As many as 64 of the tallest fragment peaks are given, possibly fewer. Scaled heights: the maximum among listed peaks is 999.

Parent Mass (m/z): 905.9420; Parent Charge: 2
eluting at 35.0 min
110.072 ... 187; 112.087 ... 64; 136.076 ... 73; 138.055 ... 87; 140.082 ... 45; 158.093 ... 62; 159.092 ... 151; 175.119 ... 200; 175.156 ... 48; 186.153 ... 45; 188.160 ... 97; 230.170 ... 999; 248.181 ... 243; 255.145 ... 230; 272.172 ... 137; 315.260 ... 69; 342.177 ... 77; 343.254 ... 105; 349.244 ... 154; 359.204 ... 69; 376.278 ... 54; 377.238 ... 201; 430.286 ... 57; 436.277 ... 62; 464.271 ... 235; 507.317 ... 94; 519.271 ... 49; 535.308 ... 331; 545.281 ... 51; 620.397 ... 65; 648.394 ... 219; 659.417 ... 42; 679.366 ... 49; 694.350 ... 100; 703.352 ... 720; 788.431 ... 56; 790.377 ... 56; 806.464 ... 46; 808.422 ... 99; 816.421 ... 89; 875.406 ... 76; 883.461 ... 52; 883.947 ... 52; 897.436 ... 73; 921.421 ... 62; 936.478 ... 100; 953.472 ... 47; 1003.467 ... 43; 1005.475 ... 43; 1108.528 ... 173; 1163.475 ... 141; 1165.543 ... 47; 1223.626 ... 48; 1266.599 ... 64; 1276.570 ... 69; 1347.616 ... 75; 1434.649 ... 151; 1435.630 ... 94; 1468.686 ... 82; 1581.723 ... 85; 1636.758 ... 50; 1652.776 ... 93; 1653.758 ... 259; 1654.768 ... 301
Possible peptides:
1) [TMT6plex]-FSAIC[Carbamidomethyl]QGDGTWSPR, firm
Explained intensity: 66%
Bonds covered: 12 of 13
Source protein: C4b-binding protein alpha chain (C4BPA, P04003)
Precursor neutral mass: 1809.869 Da
Residues the ladder does not order: G7-D8
Annotated peaks: y1 175.119, y2 272.172, y3 359.204, y4 545.281, y6 703.352, y8 875.406, y9 1003.467, y10 1163.475, y11 1276.570, y12 1347.616, y13 1434.649, b1 377.238, b2 464.271, b3 535.308, b4 648.394, b5 808.422, b6 936.478, b8 1108.528, b9 1165.543, b10 1266.599, b13 1636.758, y1-NH3 158.093, y2-NH3 255.145, y3-NH3 342.177, b11-NH3 1435.630, a1 349.244, a2 436.277, a3 507.317, a4 620.397, p-NH3^2 897.436, imm R-NH3 112.087, imm W 159.092, tag ion 230.170

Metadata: Sample source (organism): Homo sapiens. Experimental condition: run type: fraction series; material: synovial tissue; mixed groups: rheumatoid arthritis pools and osteoarthritis pools; extract: high pH reversed-phase peptide fraction. The sample was digested using trypsin. Tandem mass spectra were obtained on Q Exactive by means of HCD fragmentation.